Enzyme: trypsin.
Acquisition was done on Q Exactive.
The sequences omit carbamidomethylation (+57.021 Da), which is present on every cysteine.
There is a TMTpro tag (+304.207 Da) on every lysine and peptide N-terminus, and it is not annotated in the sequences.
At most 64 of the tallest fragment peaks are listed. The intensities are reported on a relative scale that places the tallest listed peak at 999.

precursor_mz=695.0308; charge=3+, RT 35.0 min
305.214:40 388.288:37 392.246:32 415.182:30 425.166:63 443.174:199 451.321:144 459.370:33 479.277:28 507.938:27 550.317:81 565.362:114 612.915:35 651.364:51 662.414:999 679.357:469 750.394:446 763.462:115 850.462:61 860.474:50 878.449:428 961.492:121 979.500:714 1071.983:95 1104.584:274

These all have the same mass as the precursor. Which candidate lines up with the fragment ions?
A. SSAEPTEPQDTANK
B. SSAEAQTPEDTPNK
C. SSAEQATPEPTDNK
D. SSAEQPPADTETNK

B = SSAEAQTPEDTPNK. Ion types: b and y; matched: 6 for A, 12 for B, 9 for C and 6 for D.

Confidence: confident
Peak assignments: whole tag (305.214), b1 (392.246), int TPED (443.174), y1 (451.321), b2 (479.277), b3 (550.317), y2 (565.362), a4 (651.364), y3 (662.414), b4 (679.357), b5 (750.394), y4 (763.462), a6 (850.462), y5-H2O (860.474), b6 (878.449), b7-H2O (961.492), b7 (979.500), y7 (1104.584)